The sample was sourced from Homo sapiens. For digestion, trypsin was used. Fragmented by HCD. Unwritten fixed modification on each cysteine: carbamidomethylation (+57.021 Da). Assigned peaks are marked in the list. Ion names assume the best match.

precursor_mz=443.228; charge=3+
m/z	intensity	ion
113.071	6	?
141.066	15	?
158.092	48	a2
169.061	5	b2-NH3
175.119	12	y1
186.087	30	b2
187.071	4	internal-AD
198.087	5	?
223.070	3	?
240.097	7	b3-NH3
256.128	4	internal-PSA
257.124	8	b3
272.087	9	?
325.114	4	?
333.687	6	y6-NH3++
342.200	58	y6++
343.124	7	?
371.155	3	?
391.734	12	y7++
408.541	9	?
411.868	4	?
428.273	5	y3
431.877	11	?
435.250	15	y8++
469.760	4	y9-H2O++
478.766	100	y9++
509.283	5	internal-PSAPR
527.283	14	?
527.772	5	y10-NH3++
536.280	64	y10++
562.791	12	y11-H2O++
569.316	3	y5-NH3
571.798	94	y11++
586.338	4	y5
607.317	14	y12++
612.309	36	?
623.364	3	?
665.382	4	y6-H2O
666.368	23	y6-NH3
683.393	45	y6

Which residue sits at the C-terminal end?
Arginine (R).

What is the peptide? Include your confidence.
{"NAADSSVPSAPRR": "99%"}

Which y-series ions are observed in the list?
y1, y3, y5, y6, y7, y8, y9, y10, y11 and y12.